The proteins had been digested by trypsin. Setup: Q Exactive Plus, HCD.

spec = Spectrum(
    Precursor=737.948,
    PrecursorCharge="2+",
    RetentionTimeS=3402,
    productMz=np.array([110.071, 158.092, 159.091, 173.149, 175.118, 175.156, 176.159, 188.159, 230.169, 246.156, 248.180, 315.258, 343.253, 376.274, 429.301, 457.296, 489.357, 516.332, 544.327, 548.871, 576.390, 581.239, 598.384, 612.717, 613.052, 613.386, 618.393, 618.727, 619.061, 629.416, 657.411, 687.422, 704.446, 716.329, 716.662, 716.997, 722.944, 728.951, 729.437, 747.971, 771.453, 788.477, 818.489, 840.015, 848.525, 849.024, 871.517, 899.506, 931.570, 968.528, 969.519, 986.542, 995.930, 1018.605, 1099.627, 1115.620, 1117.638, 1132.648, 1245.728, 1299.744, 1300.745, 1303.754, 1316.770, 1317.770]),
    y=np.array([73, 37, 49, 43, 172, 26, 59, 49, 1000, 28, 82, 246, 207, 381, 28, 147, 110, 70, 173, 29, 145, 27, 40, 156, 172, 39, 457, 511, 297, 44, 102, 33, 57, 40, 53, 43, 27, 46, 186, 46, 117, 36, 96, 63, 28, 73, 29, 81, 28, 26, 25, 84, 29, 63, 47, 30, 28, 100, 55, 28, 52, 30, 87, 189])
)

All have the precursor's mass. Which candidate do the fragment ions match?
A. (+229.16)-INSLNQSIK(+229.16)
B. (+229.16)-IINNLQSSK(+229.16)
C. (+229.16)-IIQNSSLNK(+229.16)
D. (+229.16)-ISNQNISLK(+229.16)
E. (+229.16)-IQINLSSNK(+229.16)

A ((+229.16)-INSLNQSIK(+229.16)). Count the b and y ions that match: 16 for A, 4 for B, 4 for C, 10 for D and 4 for E.

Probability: 0.99
Explained peaks: whole tag at 230.169, a1 at 315.258, b1 at 343.253, y1 at 376.274, a2 at 429.301, b2 at 457.296, y2 at 489.357, a3 at 516.332, b3 at 544.327, y3 at 576.390, a4 at 629.416, b4 at 657.411, y4-NH3 at 687.422, y4 at 704.446, precursor-H2O^2 at 728.951, precursor-NH3^2 at 729.437, b5 at 771.453, y5 at 818.489, a6 at 871.517, b6 at 899.506, y6 at 931.570, b7-H2O at 968.528, b7-NH3 at 969.519, b7 at 986.542, y7 at 1018.605, b8 at 1099.627, y8-NH3 at 1115.620, y8 at 1132.648